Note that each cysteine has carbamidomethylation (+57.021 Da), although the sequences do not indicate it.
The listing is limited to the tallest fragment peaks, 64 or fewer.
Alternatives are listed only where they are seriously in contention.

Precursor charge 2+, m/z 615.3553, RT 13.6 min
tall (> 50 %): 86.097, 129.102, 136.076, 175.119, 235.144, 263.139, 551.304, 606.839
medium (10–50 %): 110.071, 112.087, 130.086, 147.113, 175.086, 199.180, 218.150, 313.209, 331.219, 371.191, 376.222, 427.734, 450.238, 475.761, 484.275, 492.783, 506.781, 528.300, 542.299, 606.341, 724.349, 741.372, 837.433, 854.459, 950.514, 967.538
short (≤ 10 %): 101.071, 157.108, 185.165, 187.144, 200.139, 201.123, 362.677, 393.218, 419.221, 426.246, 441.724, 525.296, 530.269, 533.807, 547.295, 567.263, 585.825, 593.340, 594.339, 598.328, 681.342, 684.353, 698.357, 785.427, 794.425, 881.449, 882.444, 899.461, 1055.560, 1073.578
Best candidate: RRETLENLAK - 0.99
PTMs: none
Chemical formula: C51H92N18O17
Mass error: +5.9 ppm
Matched intensity: 35%
Organism: Roseburia intestinalis
Observed mass: 1228.696 Da
Marked peaks: 86.097 -> L/I immonium | 112.087 -> R-NH3 immonium | 129.102 -> y1-H2O | 130.086 -> y1-NH3 | 147.113 -> y1 | 200.139 -> y2-H2O | 201.123 -> y2-NH3 | 218.150 -> y2 | 313.209 -> b2 | 393.218 -> b6²⁺ | 441.724 -> b7-NH3²⁺ | 450.238 -> b7²⁺ | 506.781 -> b8²⁺ | 528.300 -> y9-H2O²⁺ | 542.299 -> b9²⁺ | 606.341 -> parent-H2O²⁺ | 606.839 -> parent-NH3²⁺ | 785.427 -> b6 | 882.444 -> b7-NH3 | 899.461 -> b7
Further peaks fit a co-eluting peptide: YVIIGHSERR [z=2] - 175.119 -> y1 | 263.139 -> b2 | 331.219 -> y2 | 376.222 -> b3 | 547.295 -> y4 | 684.353 -> y5 | 741.372 -> y6 | 854.459 -> y7 | 967.538 -> y8 | 1055.560 -> b9

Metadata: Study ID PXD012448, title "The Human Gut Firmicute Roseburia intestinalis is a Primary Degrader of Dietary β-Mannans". Source organism: Roseburia intestinalis L1-82. The sample: strain: L1-82; genome: PRJNA30005; medium: YCFA with 0.5% acetylated galactoglucomannan; time: mid-exponential phase. Protease for the digest: trypsin. Instrument and fragmentation method: Q Exactive, HCD.